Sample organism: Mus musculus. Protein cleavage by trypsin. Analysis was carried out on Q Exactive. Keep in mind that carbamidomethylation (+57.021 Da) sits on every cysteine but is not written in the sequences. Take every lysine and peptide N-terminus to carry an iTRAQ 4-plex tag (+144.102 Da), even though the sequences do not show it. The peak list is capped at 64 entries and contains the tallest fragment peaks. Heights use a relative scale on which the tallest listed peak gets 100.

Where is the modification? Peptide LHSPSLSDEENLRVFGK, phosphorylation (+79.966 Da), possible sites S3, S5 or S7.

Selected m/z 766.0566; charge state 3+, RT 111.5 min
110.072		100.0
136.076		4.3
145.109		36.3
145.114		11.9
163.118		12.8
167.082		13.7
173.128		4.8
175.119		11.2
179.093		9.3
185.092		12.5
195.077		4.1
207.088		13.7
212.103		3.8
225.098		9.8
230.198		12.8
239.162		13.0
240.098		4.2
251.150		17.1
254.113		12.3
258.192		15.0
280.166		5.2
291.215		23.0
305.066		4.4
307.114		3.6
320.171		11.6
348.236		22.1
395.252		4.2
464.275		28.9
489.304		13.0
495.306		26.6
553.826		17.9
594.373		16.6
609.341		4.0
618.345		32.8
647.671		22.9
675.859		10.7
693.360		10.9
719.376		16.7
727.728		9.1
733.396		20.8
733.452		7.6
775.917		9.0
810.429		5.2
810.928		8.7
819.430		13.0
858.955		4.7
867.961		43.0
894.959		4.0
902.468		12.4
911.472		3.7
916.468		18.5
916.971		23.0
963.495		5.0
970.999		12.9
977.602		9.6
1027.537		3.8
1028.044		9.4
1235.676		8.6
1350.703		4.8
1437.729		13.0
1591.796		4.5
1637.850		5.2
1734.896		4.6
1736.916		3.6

Result: site S3, LHS[Phospho]PSLSDEENLRVFGK. On the basis of y13++ at 819.430, y14++ at 867.961 and y13+ at 1637.850, the site that fits is S3, not S5. y11++ at 719.376, y14++ at 867.961 and y11+ at 1437.729 can be matched with the modification on S3, but not with it on S7.

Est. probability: 95%
Annotated peaks: 110.072 is immonium H, 145.109 is intact tag, 167.082 is internal PS-H2O, 185.092 is internal PS, 230.198 is a1+, 258.192 is b1+, 291.215 is y1+, 305.066 is internal HS[Phospho], 348.236 is y2+, 395.252 is b2+, 464.275 is b3-H3PO4+, 489.304 is y7++, 495.306 is y3+, 553.826 is y8++, 594.373 is y4+, 609.341 is y9-H2O++, 618.345 is y9++, 675.859 is y10++, 719.376 is y11++, 733.396 is precursor-H3PO4+++, 733.452 is y5-NH3+, 775.917 is y12++, 810.429 is y13-H2O++, 810.928 is y13-NH3++, 819.430 is y13++, 858.955 is y14-H2O++, 867.961 is y14++, 902.468 is y15-H3PO4++, 963.495 is b8-H3PO4+, 970.999 is y16-H3PO4++, 977.602 is y7+, 1235.676 is y9+, 1350.703 is y10+, 1437.729 is y11+, 1637.850 is y13+, 1734.896 is y14+